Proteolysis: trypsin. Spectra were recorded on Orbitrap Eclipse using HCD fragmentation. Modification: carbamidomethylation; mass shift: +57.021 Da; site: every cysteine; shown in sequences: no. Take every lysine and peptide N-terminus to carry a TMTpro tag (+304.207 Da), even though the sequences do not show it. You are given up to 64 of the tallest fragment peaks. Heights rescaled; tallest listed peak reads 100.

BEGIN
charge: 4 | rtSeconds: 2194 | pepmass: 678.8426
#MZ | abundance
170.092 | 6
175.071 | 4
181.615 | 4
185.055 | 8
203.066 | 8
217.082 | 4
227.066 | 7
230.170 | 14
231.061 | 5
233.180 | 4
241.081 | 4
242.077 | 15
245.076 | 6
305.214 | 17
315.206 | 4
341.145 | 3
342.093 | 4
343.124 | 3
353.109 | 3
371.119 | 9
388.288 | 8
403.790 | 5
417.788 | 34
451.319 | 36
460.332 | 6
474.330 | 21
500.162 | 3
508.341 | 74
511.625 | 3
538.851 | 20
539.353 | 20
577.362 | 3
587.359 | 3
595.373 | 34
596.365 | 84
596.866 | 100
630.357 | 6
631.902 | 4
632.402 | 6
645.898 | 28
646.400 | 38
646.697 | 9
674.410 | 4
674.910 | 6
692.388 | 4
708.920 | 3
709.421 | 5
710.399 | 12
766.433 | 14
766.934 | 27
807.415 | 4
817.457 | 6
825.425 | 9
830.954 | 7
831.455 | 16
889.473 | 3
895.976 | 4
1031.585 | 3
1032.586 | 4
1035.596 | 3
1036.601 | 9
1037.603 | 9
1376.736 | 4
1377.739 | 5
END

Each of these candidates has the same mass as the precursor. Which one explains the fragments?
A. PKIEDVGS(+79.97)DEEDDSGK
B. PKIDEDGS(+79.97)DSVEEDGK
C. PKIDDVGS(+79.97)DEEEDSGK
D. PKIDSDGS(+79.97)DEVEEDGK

It is A, PKIEDVGS(+79.97)DEEDDSGK. A count of matched b and y ions gives 11 for A, 5 for B, 6 for C and 4 for D.

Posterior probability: 0.99
Assigned peaks: {"y1": 451.319, "y2": 508.341, "y3": 595.373, "y4": 710.399, "y5": 825.425, "b2^2": 417.788, "b3^2": 474.330, "b4^2": 538.851, "b5^2": 596.365, "b6^2": 645.898, "b7^2": 674.410, "y3-H2O": 577.362, "y4-H2O": 692.388, "y5-H2O": 807.415, "b5-H2O^2": 587.359, "b8-H3PO4^2": 708.920, "b9-H3PO4^2": 766.433, "b10-H3PO4^2": 830.954, "DS-CO internal": 175.071, "DS-H2O internal": 185.055, "DS internal": 203.066, "ED-CO internal": 217.082, "ED-H2O internal": 227.066, "DD internal": 231.061, "ED internal": 245.076, "whole tag": 305.214, "b4^2 13C": 539.353, "b5^2 13C": 596.866, "b6^2 13C": 646.400, "b7^2 13C": 674.910, "b8-H3PO4^2 13C": 709.421}